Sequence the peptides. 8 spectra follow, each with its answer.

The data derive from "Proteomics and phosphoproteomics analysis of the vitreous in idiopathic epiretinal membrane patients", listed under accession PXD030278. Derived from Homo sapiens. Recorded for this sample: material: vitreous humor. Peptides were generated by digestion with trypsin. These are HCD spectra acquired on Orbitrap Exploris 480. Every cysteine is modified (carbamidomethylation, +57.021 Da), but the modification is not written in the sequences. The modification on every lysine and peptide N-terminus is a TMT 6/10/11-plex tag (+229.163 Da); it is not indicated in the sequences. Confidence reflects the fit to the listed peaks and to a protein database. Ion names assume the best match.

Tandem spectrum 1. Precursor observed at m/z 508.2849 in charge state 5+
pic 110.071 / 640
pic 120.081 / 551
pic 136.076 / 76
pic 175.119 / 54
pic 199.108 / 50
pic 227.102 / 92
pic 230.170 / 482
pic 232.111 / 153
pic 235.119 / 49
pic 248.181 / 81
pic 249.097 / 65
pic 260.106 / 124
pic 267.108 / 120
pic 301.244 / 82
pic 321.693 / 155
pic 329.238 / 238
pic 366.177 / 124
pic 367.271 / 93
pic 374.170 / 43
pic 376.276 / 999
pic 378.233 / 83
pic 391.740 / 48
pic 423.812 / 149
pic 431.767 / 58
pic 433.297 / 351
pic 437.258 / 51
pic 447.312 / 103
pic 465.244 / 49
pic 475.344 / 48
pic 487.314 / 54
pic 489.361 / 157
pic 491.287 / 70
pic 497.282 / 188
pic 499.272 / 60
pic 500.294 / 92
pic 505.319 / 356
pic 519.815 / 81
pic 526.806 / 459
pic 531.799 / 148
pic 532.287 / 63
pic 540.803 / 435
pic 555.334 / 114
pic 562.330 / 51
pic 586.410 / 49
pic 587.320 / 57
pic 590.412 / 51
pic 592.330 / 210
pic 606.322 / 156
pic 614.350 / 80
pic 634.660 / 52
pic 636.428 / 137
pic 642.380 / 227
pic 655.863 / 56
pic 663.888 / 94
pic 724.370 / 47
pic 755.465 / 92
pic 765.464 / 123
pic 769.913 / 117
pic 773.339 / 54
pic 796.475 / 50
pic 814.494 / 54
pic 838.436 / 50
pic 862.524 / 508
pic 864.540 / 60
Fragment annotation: y1 (376.276), y2 (489.361), y3 (636.428), y4 (765.464), y5 (862.524), y5 2+ (431.767), y6 2+ (500.294), y8 2+ (614.350), y9 2+ (663.888), b1 (329.238), b3 (555.334), b5 2+ (391.740), b7 2+ (497.282), b8 2+ (540.803), b9 2+ (606.322), b10 2+ (655.863), b12 2+ (769.913), b13 2+ (838.436), b15 3+ (634.660), y6-H2O 2+ (491.287), b8-H2O 2+ (531.799), b8-NH3 2+ (532.287), a1 (301.244), int(PE-CO) (199.108), int(PE) (227.102), int(HP) (235.119), int(EH-H2O) (249.097), int(EH) (267.108), int(VEH) (366.177), int(PEF) (374.170), int(VVEH) (465.244), imm H (110.071), imm F (120.081), cleaved tag (230.170)
Candidate: VPEARPNSMVVEHPEFLK, 0.99

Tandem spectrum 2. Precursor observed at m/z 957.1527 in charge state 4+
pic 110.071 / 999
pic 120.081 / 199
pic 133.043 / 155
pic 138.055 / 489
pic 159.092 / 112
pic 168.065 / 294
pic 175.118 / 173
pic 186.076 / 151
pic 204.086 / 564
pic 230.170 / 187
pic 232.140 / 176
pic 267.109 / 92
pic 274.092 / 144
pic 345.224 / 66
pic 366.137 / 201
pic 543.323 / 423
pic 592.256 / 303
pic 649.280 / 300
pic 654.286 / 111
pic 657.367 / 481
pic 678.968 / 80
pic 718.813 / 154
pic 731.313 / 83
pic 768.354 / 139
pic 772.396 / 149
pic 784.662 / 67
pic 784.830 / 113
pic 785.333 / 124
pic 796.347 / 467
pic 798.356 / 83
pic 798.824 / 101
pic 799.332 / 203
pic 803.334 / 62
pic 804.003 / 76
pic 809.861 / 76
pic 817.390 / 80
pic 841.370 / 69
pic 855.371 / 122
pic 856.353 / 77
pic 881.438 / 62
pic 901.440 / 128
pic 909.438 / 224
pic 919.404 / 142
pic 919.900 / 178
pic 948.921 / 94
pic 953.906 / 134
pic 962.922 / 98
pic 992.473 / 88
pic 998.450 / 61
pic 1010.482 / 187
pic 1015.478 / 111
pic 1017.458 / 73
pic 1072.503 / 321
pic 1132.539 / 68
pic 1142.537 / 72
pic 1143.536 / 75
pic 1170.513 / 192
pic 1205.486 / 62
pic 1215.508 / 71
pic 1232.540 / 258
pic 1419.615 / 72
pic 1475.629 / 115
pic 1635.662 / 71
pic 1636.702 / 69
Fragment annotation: y1 (175.118), y2 (232.140), y3 (345.224), y5 (543.323), y6 (657.367), y7 (772.396), y8 (901.440), y9 (1015.478), y10 (1072.503), y11 (1232.540), y13 (1475.629), y14 (1635.662), b3 (592.256), b4 (649.280), b5 (796.347), b6 (909.438), b7 (1010.482), b8 (1170.513), b9 2+ (654.286), b10 2+ (718.813), b11 2+ (798.824), b12 2+ (855.371), b13 2+ (919.404), b14 2+ (962.922), b18 3+ (803.334), y9-NH3 (998.450), y11-NH3 (1215.508), b7-H2O (992.473), b14-H2O 2+ (953.906), a5 (768.354), a6 (881.438), int(HE) (267.109), imm H (110.071), imm F (120.081), imm C(cam) (133.043), imm W (159.092), cleaved tag (230.170), b13 2+ M+1 (919.900)
Candidate: SCDGFLTCHECLQSHECGWCGNEDNPTLGR, 0.99

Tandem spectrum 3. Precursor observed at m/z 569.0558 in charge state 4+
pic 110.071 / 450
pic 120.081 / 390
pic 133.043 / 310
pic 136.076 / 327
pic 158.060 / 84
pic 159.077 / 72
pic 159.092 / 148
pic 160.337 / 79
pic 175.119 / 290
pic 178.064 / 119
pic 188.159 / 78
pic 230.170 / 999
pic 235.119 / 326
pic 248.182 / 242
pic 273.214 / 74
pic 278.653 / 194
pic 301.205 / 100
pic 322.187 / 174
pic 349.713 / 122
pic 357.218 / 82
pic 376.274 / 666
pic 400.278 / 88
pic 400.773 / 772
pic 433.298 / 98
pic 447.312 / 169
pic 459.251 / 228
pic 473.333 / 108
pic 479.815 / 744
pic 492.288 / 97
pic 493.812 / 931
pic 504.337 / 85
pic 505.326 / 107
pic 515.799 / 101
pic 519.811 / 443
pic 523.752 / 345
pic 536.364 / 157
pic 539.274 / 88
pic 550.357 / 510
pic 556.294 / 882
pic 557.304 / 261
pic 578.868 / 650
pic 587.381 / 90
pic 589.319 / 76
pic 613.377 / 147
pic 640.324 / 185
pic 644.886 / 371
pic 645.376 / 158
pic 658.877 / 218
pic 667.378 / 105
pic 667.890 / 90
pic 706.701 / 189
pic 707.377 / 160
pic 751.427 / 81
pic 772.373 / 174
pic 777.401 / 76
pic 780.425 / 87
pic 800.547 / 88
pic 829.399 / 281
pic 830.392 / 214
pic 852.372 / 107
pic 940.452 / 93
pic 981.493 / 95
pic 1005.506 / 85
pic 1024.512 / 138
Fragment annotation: y1 (175.119), y2 (322.187), y3 (459.251), y4 (556.294), y4 2+ (278.653), y6 (772.373), y7 (829.399), b3 (800.547), b3 2+ (400.773), b4 2+ (493.812), b5 2+ (550.357), b6 2+ (578.868), b7 2+ (658.877), b9 2+ (751.427), y4-NH3 (539.274), int(PH) (235.119), imm H (110.071), imm F (120.081), imm C(cam) (133.043), imm W (159.092), cleaved tag (230.170)
Candidate: KVNWIGCQGSEPHFR, 0.99

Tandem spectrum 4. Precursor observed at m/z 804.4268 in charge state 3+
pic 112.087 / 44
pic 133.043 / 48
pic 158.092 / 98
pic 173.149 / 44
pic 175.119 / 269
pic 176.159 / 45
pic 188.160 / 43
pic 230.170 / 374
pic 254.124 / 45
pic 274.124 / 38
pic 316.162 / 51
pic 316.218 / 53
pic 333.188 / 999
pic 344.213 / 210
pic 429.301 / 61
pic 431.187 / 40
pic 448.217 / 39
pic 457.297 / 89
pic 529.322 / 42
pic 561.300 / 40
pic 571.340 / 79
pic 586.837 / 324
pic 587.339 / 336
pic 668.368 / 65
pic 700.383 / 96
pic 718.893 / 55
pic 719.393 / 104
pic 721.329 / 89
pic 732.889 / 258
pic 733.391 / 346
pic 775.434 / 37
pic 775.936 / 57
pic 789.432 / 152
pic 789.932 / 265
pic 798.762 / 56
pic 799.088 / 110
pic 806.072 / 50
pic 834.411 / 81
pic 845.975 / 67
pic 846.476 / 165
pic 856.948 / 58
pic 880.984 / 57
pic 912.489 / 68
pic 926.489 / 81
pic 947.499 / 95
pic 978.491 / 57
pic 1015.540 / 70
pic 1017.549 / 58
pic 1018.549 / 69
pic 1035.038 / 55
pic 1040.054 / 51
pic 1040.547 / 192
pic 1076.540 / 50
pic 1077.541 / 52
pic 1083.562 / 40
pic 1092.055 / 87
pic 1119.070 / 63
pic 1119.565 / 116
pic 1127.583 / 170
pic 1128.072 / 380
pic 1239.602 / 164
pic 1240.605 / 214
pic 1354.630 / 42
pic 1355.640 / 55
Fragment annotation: y1 (175.119), y3 (333.188), y4 (448.217), y5 (561.300), y6 (721.329), y7 (834.411), y8 (947.499), y9 (1076.540), y10 (1239.602), y11 (1354.630), b1 (344.213), b2 (457.297), b3 (571.340), b4 (700.383), b5 2+ (529.322), b6 2+ (586.837), b7 2+ (668.368), b8 2+ (732.889), b9 2+ (789.432), b10 2+ (845.975), b13 2+ (1040.054), b15 2+ (1119.070), y1-NH3 (158.092), y3-NH3 (316.162), y4-NH3 (431.187), a1 (316.218), a2 (429.301), imm R-NH3 (112.087), imm C(cam) (133.043), cleaved tag (230.170), b6 2+ M+1 (587.339), b8 2+ M+1 (733.391), b9 2+ M+1 (789.932), y9 M+1 (1077.541), b15 2+ M+1 (1119.565), y10 M+1 (1240.605), y11 M+1 (1355.640)
Candidate: NLNEKDYELLCLDGTR, 0.99

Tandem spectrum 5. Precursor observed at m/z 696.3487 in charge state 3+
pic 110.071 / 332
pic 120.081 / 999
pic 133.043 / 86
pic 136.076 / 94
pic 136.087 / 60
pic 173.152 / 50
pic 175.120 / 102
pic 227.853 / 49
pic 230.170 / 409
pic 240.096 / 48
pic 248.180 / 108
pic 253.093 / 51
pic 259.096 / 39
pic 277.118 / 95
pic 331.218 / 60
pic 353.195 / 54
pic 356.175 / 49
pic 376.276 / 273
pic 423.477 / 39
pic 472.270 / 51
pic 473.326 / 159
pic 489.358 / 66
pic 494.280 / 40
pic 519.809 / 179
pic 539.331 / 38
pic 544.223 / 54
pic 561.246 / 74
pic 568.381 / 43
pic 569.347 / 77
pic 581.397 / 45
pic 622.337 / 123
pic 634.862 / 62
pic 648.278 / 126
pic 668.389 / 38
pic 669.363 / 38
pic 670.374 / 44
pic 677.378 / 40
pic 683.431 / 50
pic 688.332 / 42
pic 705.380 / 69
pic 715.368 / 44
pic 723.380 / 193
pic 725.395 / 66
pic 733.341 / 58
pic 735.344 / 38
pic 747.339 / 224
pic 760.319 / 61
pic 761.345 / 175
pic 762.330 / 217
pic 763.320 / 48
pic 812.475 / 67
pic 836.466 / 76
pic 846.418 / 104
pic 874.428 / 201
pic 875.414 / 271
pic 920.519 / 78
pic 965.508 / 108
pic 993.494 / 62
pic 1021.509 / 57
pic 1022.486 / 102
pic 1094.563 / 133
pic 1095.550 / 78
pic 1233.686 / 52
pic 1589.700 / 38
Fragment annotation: y1 (175.120), y4 (561.246), y5 (648.278), y6 (747.339), y7 (846.418), y8 (993.494), y12 2+ (733.341), b1 (331.218), b2 (494.280), b3 (622.337), b4 (723.380), b5 (836.466), b6 (965.508), b7 (1094.563), y4-NH3 (544.223), b4-H2O (705.380), imm F (120.081), imm C(cam) (133.043), imm Y (136.076), cleaved tag (230.170)
Candidate: TYQTLEEFVVSPCER, 0.99

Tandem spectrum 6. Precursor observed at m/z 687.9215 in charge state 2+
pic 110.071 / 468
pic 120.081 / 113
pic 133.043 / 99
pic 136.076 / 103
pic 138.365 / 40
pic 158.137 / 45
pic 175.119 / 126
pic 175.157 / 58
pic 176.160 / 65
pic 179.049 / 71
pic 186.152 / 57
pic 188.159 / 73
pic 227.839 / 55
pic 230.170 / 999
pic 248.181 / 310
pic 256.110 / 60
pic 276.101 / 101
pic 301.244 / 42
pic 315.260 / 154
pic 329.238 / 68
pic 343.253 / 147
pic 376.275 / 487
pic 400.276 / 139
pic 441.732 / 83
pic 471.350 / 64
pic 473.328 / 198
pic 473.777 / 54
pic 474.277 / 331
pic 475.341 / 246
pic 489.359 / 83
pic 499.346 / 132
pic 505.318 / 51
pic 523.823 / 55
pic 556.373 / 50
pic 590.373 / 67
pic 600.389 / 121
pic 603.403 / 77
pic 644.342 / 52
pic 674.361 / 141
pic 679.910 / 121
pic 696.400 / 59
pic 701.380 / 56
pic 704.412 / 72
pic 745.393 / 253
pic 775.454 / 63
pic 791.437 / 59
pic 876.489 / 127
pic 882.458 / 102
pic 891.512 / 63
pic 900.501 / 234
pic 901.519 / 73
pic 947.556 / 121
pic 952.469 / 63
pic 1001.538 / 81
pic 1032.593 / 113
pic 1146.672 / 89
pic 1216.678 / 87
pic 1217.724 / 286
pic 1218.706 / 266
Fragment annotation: y1 (376.275), y2 (475.341), y3 (590.373), y4 (704.412), y5 (775.454), y6 (876.489), y8 (1032.593), b1 (343.253), b2 (400.276), b3 (499.346), b4 (600.389), b7 (900.501), a1 (315.260), a3 (471.350), cleaved tag (230.170)
Candidate: LGVTANDVK, 0.99

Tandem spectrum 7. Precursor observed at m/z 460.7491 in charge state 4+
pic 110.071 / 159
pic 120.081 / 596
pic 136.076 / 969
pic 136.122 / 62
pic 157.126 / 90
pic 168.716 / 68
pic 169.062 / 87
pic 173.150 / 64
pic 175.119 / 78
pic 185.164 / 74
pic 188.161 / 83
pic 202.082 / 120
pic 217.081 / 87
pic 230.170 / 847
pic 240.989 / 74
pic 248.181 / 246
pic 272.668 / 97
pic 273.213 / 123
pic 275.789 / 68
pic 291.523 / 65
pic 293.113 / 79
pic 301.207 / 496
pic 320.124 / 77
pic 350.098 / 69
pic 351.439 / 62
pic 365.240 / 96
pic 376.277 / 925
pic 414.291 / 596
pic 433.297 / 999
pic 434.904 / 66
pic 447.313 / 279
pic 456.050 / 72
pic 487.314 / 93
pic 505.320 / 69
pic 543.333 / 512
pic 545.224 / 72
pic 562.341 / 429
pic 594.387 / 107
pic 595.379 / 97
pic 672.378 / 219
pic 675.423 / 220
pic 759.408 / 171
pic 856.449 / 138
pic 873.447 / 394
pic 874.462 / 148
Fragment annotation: y1 (376.277), y2 (433.297), y3 (562.341), y4 (675.423), b1 (301.207), b2 (414.291), b3 (543.333), b4 (672.378), b5 (759.408), b6 (873.447), y3-H2O 2+ (272.668), a1 (273.213), int(SN) (202.082), int(ES) (217.081), int(YE) (293.113), imm Y (136.076), cleaved tag (230.170)
Candidate: ALEESNYELEGK, 0.99

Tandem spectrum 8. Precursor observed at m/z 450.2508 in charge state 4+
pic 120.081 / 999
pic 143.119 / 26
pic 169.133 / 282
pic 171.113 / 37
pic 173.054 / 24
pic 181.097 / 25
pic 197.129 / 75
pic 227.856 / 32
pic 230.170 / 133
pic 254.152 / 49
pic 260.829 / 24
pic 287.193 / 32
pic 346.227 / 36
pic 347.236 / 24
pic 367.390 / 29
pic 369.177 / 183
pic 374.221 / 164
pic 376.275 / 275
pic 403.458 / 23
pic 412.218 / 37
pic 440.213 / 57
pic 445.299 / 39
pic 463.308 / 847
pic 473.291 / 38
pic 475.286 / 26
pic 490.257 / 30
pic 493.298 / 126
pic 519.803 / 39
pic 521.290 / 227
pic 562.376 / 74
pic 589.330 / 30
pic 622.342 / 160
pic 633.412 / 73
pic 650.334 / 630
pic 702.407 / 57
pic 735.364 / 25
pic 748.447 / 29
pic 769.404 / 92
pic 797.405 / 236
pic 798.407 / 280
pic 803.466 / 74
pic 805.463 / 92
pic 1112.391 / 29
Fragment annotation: y1 (376.275), y2 (463.308), y3 (562.376), y4 (633.412), y5 (748.447), y6 (805.463), b1 (287.193), b2 (374.221), b3 (521.290), b4 (650.334), b5 (797.405), y2-H2O (445.299), a2 (346.227), a3 (493.298), a4 (622.342), a5 (769.404), int(AV-CO) (143.119), int(PV-CO) (169.133), int(AV) (171.113), int(GD) (173.054), int(PV) (197.129), int(PVG) (254.152), int(PVGD) (369.177), int(PVGDA) (440.213), imm F (120.081), cleaved tag (230.170)
Candidate: GSFEFPVGDAVSK, 0.99